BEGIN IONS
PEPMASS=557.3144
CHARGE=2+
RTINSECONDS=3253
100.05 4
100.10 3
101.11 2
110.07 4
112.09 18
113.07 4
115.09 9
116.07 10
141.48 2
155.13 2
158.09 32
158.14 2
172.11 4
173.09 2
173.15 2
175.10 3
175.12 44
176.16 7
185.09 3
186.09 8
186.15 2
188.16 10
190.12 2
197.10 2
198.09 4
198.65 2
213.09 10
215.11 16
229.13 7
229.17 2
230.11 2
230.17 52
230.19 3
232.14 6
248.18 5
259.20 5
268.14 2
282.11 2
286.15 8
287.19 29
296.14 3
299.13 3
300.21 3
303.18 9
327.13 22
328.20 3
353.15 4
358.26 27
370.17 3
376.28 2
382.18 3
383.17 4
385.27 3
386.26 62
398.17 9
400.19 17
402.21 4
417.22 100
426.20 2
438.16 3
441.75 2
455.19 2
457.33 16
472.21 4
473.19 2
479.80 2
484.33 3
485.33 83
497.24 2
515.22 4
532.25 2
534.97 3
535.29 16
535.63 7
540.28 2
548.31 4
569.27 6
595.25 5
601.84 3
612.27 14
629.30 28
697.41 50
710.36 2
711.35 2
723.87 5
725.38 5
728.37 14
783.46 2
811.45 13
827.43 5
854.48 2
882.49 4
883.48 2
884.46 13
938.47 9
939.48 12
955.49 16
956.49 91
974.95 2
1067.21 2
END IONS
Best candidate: [+229.1629]-GVVPDNAGR, probability 99%
Chemical formula: C44[13C]4H81N14[15N]O15
Share of listed intensity explained: 67%
Bond coverage: 8 of 8
Taxon: Equus caballus
Measured neutral mass: 1112.614 Da
Order not shown by the fragments: none
Assigned peaks:
- 175.12: y1
- 232.14: y2
- 303.18: y3
- 417.22: y4
- 532.25: y5
- 629.30: y6
- 728.37: y7
- 827.43: y8
- 287.19: b1
- 386.26: b2
- 485.33: b3
- 697.41: b5
- 811.45: b6
- 882.49: b7
- 158.09: y1-NH3
- 215.11: y2-NH3
- 286.15: y3-NH3
- 400.19: y4-NH3
- 515.22: y5-NH3
- 612.27: y6-NH3
- 710.36: y7-H2O
- 259.20: a1
- 358.26: a2
- 457.33: a3
- 548.31: precursor-H2O^2
- 185.09: int. PD-CO
- 186.09: int. NA
- 213.09: int. PD
- 327.13: int. PDN
- 398.17: int. PDNA
- 426.20: int. VPDN
- 455.19: int. PDNAG
- 112.09: imm(R-NH3)
- 230.17: cleaved tag

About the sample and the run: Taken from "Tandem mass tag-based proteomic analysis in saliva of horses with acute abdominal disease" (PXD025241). Sampled organism(s): Equus caballus. Sample conditions: material: saliva; mixed conditions: acute abdominal disease and healthy horses with pooled internal standard. Enzyme used for proteolysis: trypsin. For these measurements the instrument was Q Exactive Plus.